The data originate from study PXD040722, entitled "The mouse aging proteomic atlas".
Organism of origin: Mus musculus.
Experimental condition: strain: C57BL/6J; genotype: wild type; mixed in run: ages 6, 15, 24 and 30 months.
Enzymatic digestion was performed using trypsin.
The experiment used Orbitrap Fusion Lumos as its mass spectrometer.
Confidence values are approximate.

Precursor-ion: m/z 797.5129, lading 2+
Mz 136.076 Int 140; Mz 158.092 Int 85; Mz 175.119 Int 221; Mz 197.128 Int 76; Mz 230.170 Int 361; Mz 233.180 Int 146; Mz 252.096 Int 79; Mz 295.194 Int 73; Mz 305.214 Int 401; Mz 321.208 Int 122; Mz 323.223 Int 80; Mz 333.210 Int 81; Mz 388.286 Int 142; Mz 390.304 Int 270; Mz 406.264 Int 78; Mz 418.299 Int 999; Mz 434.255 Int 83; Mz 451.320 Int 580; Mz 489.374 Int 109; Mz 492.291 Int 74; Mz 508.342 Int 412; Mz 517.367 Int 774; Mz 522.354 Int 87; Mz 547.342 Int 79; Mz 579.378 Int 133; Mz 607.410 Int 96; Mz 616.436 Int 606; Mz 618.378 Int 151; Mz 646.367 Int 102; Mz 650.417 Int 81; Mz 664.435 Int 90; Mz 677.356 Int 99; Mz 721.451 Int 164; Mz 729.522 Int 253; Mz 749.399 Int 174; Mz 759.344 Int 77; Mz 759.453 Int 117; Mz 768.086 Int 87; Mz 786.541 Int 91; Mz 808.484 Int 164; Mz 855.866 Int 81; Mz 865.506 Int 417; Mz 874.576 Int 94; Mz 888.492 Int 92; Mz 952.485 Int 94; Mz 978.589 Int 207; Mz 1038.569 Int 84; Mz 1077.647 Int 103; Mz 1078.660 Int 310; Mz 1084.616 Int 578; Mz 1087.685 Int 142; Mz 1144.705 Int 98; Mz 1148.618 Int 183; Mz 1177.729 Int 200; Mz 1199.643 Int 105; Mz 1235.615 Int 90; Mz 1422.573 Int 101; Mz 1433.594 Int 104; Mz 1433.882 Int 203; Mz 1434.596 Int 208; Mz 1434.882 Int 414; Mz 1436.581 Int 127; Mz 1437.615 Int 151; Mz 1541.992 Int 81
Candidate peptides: {"(tmtpro)-LVVLGSGGVGK(tmtpro)": "possible, 50%", "(tmtpro)-LVVIGSGGVGK(tmtpro)": "possible, 50%"}
I/L variants: identical fragment masses.
Observed mass: 1593.011 Da
Peak assignments, taking the likeliest candidate: y1 (451.32) | y2 (508.34) | y3 (607.41) | y4 (664.44) | y5 (721.45) | y6 (808.48) | y7 (865.51) | y8 (978.59) | b1 (418.30) | b2 (517.37) | b3 (616.44) | b4 (729.52) | b5 (786.54) | a1 (390.30) | a2 (489.37) | intact tag (305.21)